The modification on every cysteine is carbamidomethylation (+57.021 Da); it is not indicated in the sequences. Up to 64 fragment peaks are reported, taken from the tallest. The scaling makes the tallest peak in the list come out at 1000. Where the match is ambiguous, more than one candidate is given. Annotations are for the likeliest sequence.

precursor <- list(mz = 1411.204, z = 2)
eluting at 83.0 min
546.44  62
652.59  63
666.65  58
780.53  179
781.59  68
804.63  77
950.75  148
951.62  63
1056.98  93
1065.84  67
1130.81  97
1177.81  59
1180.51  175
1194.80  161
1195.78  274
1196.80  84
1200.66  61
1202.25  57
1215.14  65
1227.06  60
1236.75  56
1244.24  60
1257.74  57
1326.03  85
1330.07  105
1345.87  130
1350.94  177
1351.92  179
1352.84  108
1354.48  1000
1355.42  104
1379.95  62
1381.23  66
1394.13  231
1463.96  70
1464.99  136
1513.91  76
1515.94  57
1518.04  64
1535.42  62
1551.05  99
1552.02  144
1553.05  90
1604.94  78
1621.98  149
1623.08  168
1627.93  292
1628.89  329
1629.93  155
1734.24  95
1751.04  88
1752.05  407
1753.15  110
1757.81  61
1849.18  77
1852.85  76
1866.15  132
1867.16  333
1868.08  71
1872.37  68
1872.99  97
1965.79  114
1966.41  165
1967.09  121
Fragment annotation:
y6 652.59
y8 +GA 780.53
y10 +GI 950.75
y12 +PF 1194.80
y13 +R 1350.94
y14 +L 1463.96
y15 +S 1551.05
y16 +A 1621.98
y17 +E 1751.04
y18 +D 1866.15
y20(2+) +FV 1056.98
b10 1200.66
b14 1627.93
y12-17 1177.81
y16-17 1604.94
y18-17 1849.18
b5-17 546.44
y8+i 781.59
y10+i 951.62
y13+i 1351.92
y16+i 1623.08
b14+i 1628.89
Interpretation: DGYQVFFVDEASLRPFGIGASGTLFK
Certainty: very likely, 90%
Lower-ranked matches: none
Molecular formula: C132H193N31O38
Explained intensity: 33%
Cleavages seen: 11 of 25
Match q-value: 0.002
Species: Trypanosoma brucei
Precursor neutral mass: 2820.393 Da
Stretches of unproven order: D1-F6, F7-V8, P15-F16, G17-I18, G19-A20, S21-K26

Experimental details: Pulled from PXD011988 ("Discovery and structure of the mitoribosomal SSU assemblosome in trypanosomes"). Species of origin: Trypanosoma brucei brucei TREU927. Sample details: strain: TREU927; material: affinity-purified mitoribosomal small subunit assembly intermediate. Enzyme used for proteolysis: trypsin. The experiment used LTQ Orbitrap Elite as its mass spectrometer. Low-resolution MS/MS; allow 0.5 m/z on fragment masses.